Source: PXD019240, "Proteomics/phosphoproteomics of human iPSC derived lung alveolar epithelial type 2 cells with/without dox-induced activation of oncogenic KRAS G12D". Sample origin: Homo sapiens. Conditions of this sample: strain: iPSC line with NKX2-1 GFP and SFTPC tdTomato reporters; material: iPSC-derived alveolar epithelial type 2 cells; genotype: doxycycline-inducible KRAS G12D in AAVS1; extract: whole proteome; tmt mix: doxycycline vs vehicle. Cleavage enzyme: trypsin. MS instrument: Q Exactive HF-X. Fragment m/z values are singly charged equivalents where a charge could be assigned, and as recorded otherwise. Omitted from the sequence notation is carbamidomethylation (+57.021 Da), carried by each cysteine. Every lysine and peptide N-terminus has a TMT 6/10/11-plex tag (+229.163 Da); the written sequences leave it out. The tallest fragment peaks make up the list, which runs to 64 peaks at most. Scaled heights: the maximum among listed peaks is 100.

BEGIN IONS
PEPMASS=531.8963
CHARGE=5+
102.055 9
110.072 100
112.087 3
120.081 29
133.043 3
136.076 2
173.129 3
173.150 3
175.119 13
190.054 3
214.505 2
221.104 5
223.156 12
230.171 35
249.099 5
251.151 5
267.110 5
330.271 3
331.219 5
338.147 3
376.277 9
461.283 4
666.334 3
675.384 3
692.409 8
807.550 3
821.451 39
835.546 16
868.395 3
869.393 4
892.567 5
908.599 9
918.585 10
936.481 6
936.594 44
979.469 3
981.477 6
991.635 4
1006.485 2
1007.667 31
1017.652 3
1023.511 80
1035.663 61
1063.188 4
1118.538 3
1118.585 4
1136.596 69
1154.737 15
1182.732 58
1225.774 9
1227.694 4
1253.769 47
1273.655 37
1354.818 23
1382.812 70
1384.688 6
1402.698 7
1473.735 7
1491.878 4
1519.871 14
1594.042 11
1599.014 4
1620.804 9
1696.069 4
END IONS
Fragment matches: {"y1": 175.12, "y3": 692.41, "y4": 821.45, "y5": 936.48, "y6": 1023.51, "y7": 1136.60, "y8": 1273.66, "y9": 1402.70, "y10": 1473.74, "y11": 1620.80, "b1": 331.22, "b3": 835.55, "b4": 936.59, "b5": 1035.66, "b6": 1182.73, "b7": 1253.77, "b8": 1382.81, "b9": 1519.87, "y3-NH3": 675.38, "y6-NH3": 1006.49, "y7-H2O": 1118.59, "y9-H2O": 1384.69, "b4-H2O": 918.59, "b5-H2O": 1017.65, "a3": 807.55, "a4": 908.60, "a5": 1007.67, "a6": 1154.74, "a7": 1225.77, "a8": 1354.82, "a9": 1491.88, "internal HI-CO": 223.16, "internal EH-H2O": 249.10, "internal HI": 251.15, "internal EH": 267.11, "internal AEH": 338.15, "immonium E": 102.06, "immonium H": 110.07, "immonium R-NH3": 112.09, "immonium F": 120.08, "immonium C(cam)": 133.04, "whole tag": 230.17}
Possible peptides: {"TFKTVFAEHISDECKR": "near certain"}
Formula: C110[13C]12H194N27[15N]3O33S | Theoretical neutral mass: 2654.4459 Da | Backbone bonds with an ion: 13 of 15 | From protein: Large ribosomal subunit protein uL3 (RPL3, P39023) | Residues: 101-116 | Observed mass: 2654.445 Da